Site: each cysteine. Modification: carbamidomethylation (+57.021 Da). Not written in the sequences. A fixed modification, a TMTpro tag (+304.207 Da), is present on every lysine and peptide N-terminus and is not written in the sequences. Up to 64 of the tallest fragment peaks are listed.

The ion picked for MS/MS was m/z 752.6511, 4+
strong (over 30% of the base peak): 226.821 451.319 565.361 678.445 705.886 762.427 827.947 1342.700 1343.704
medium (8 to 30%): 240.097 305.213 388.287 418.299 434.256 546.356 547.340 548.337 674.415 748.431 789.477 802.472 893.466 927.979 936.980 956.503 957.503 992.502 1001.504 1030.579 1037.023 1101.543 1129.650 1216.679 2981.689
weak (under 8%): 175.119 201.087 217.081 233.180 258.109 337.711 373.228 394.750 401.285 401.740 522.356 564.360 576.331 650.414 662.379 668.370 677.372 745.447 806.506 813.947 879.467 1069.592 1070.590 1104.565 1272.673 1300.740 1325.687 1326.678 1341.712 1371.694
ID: LQQAGIDVSHGLMMSEAEQLNK - 99%
Modifications: only the fixed ones | Monoisotopic mass: 3006.5764 Da | Precursor error: -0.4 ppm | Explained intensity: 62% | Backbone bonds with an ion: 20 of 21 | Precursor neutral mass: 3006.575 Da | Residues the ladder does not order: I6-D7
Labelled peaks: 451.319 [y1]; 565.361 [y2]; 678.445 [y3]; 806.506 [y4]; 418.299 [b1]; 546.356 [b2]; 674.415 [b3]; 745.447 [b4]; 802.472 [b5]; 1030.579 [b7]; 1129.650 [b8]; 1216.679 [b9]; 677.372 [b10++]; 705.886 [b11++]; 762.427 [b12++]; 827.947 [b13++]; 893.466 [b14++]; 936.980 [b15++]; 1001.504 [b16++]; 1037.023 [b17++]; 1101.543 [b18++]; 548.337 [y2-NH3]; 789.477 [y4-NH3]; 668.370 [b10-H2O++]; 927.979 [b15-H2O++]; 992.502 [b16-H2O++]; 201.087 [internal-EA]; 217.081 [internal-SE]; 240.097 [internal-EQ-H2O]; 258.109 [internal-EQ]; 305.213 [whole tag]

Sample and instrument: The protease used was trypsin. The spectra were recorded on Orbitrap Fusion Lumos.